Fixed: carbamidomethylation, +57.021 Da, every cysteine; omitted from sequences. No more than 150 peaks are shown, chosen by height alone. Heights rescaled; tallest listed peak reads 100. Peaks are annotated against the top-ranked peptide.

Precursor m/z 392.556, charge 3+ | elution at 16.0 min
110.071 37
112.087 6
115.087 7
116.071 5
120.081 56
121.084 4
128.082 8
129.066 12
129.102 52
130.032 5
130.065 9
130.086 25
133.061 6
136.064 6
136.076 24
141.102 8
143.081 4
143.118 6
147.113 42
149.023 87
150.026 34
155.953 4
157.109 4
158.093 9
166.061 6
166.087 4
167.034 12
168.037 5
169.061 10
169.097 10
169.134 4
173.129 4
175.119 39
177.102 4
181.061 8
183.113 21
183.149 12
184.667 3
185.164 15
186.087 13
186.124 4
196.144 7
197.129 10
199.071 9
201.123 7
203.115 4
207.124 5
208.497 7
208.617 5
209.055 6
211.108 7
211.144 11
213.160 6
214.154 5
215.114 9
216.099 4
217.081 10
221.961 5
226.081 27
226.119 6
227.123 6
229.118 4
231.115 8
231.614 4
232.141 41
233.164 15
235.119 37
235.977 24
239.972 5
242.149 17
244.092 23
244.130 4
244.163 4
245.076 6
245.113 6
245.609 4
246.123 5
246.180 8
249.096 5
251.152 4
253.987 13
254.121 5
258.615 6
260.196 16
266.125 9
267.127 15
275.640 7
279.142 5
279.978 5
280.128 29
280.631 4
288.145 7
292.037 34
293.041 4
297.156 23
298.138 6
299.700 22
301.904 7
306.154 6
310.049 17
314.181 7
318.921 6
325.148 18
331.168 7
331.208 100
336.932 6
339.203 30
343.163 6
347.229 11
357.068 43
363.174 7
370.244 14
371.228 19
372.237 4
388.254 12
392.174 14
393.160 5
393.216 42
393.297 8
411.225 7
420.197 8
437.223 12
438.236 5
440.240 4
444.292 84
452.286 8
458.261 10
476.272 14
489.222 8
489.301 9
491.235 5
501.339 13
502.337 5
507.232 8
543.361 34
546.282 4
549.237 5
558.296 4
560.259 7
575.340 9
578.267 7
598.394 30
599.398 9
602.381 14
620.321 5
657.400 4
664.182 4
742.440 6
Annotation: 147.11: y1 +K, 260.20: y2 +I, 388.25: y3 +Q, 501.34: y4 +L, 598.39: y5 +P, 299.70: y5++, 742.44: y7 +GS, 169.10: b2 +AP, 306.15: b3 +H, 491.24: b5 +QG, 246.12: b5++, 578.27: b6 +S, 129.10: y1-H2O, 130.09: y1-NH3, 370.24: y3-H2O, 371.23: y3-NH3, 288.15: b3-H2O, 560.26: b6-H2O, 141.10: a2, 110.07: Imm-H, 502.34: y4 iso1, 599.40: y5 iso1
Proposed peptide: APHQGSPLQIK (almost certain, 99%)
Molecular formula: C52H86N16O15
Matched intensity: 18%
Backbone bonds with an ion: 9 of 10

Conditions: Digestion enzyme: trypsin. Precursors were fragmented using HCD; instrument: Q Exactive.